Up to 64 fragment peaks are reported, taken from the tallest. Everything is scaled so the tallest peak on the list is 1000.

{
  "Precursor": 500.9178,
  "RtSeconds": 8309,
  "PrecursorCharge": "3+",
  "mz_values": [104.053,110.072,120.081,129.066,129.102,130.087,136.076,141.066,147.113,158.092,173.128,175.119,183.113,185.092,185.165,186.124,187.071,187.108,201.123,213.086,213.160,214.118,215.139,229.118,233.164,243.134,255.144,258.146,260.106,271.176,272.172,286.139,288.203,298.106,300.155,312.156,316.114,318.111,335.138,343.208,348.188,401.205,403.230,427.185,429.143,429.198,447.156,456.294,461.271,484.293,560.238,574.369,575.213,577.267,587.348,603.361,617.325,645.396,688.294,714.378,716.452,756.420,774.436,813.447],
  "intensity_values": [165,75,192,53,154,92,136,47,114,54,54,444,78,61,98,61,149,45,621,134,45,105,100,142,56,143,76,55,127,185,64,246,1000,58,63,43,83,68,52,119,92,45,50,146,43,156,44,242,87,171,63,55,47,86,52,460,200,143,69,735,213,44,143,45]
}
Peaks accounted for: y1 +R at 175.119, y2 +I at 288.203, y3 +D at 403.230, y5 +DV at 617.325, y6 +P at 714.378, y7 +V at 813.447, b2 +IE at 243.134, b3 +G at 300.155, b4 +E at 429.198, b5 +M at 560.238, b6 +Q at 688.294, y1-17 at 158.092, y2-17 at 271.176, a2 at 215.139, a4 at 401.205, PD-28 internal at 185.092, EG internal at 187.071, DI-28 internal at 201.123, PD internal at 213.086, DI internal at 229.118, MQ internal at 260.106, EGE-18 internal at 298.106, VPD internal at 312.156, EGE internal at 316.114, GEM internal at 318.111, PDVD internal at 427.185, EGEM internal at 447.156, Imm-M at 104.053
Best candidate: IEGEMQVPDVDIR
P(correct): 0.99
Formula: C63H105N17O23S
Calculated monoisotopic mass: 1499.7290 Da
Precursor error: +1.7 ppm
Explained intensity: 57%
Source protein: Neuroblast differentiation-associated protein AHNAK (AHNAK, Q09666)
Residues: 1092-1104
Order not shown by the fragments: I1-E2, D9-V10

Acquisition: Source species: Homo sapiens. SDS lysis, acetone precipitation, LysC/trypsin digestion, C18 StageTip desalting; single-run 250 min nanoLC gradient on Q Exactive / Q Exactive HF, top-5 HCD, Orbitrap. Sample details: material: cell line; strain: JHOS2. Digestion was done with trypsin. Fragmentation was carried out by HCD.